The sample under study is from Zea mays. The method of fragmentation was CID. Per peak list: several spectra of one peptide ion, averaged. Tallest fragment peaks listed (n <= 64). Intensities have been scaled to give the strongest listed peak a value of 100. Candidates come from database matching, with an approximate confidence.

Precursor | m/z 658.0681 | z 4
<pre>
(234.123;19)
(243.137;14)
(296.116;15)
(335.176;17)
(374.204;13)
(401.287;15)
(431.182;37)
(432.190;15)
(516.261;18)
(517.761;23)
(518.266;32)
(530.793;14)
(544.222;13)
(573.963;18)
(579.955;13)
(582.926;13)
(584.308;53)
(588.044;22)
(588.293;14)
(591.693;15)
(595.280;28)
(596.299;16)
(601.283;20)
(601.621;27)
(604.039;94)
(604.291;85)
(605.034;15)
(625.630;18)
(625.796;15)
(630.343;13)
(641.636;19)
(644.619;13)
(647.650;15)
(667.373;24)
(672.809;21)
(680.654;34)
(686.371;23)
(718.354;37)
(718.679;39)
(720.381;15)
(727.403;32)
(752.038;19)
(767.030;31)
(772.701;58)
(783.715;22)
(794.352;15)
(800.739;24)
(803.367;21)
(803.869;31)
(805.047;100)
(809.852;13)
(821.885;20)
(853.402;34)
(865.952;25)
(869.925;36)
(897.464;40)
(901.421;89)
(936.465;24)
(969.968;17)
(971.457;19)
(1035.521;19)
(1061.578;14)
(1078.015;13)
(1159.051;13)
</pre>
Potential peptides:
#1 ESPYLTHPVFNM(+15.99)YHTEHELLR	99%
Modified residues: oxidation on M12; Elemental formula: C119H173N31O35S; Calculated monoisotopic mass: 2628.2431 Da
Peak labels:
m/z 296.116: b3-H2O
m/z 374.204: internal PYL
m/z 401.287: y3
m/z 517.761: y8++
m/z 601.283: y14+++
m/z 601.621: y14+++ M+1
m/z 604.039: y19++++
m/z 604.291: y19++++ M+1
m/z 625.796: y20++++
m/z 667.373: y5
m/z 672.809: y10++
m/z 680.654: y16+++
m/z 718.354: y17+++
m/z 718.679: y17+++ M+1
m/z 772.701: y18+++
m/z 794.352: y12-H2O++
m/z 803.367: y12++
m/z 803.869: y12++ M+1
m/z 805.047: y19+++
m/z 897.464: y7
m/z 901.421: y14++
m/z 969.968: y15++